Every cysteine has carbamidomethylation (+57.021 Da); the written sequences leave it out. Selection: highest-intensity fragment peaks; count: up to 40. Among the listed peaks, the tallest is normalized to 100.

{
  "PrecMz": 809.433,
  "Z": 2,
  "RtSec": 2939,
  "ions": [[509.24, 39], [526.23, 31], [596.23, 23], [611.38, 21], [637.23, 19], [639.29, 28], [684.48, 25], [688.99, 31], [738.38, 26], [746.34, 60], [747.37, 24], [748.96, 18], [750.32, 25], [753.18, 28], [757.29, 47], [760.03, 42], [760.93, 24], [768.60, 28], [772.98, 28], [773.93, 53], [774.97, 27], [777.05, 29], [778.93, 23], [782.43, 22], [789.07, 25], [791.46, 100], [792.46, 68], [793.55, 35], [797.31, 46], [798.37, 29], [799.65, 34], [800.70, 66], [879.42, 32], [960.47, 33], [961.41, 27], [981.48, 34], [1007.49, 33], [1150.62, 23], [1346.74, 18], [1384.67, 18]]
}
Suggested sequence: LQQQLQELQFQSK
Match confidence: secure, 99%
Mods: none
Elemental formula: C71H116N20O23
Calculated monoisotopic mass: 1616.8522 Da
Explained intensity: 26%
Cleavages seen: 8 of 12
Neutral mass: 1616.851 Da
Residues the ladder does not order: Q3-L5, F10-Q11, S12-K13
Annotation: 509.24 [y4] | 637.23 [y5] | 750.32 [y6] | 879.42 [y7] | 1007.49 [y8] | 688.99 [y11++] | 753.18 [y12++] | 611.38 [b5] | 981.48 [b8] | 1384.67 [b11] | 800.70 [prec-H2O++]

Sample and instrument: For digestion, trypsin was used. The fragmentation method was CID. The fragment scans are low resolution (about ±0.5 m/z).